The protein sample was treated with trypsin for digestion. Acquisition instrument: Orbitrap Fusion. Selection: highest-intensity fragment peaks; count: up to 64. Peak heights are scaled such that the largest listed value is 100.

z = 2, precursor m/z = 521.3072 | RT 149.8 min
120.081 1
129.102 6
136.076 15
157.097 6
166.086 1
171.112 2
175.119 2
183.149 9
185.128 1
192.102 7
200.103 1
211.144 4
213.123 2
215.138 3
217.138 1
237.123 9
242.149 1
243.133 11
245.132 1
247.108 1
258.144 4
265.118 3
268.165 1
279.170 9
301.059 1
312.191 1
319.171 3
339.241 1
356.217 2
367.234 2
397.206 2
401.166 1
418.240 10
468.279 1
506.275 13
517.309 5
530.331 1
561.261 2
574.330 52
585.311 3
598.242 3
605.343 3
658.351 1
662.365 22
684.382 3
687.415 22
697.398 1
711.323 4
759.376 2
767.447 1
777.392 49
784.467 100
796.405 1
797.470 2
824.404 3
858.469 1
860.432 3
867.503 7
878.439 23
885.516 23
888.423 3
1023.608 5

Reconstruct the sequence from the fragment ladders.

Precursor: m/z 521.3072; charge: 2+; neutral mass: 1040.600 Da.

The y series goes from the C-terminus, and its starting value is water plus a proton (19.018):
y1 175.119: +156.101 = R
y3 319.171: +144.052 = a gap that may be G + S (this step gives no order)
y4 418.240: +99.069 = V
y5 517.309: +99.069 = V
y6 574.330: +57.021 = G
y7 687.415: +113.085 = L/I
y8 784.467: +97.052 = P
y9 885.516: +101.049 = T
From the final y ion to the whole peptide (MH+): 156.09 = a gap that may be R, or G + V (this step gives no order)

Here is the b series, read from the N-terminus and starting from a proton (1.007):
b ion 157.097: +156.090 = a gap that may be R, or G + V (this step gives no order)
b ion 258.144: +101.047 = T
b ion 468.279: +210.135 = a gap that may be L/I + P (this step gives no order)

Reading, N- to C-terminus: {156.090}TPLGVV{144.052}R (unresolved stretches are given as masses). I and L are not distinguished.

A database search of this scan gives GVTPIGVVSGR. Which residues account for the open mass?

156.090 Da is GV, whose residues add up to 156.090.
144.052 Da is SG, whose residues add up to 144.053.
Total: 1040.598 Da calculated, 1040.600 Da from the precursor.

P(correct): 99%
Fragment ions:
  175.119 y1
  319.171 y3
  418.240 y4
  517.309 y5
  574.330 y6
  687.415 y7
  784.467 y8
  885.516 y9
  157.097 b2
  258.144 b3
  468.279 b5
  767.447 y8-NH3
  129.102 a2
  171.112 int IG
  183.149 int PI-CO
  211.144 int PI
  268.165 int PIG
  312.191 int TPI
  367.234 int PIGV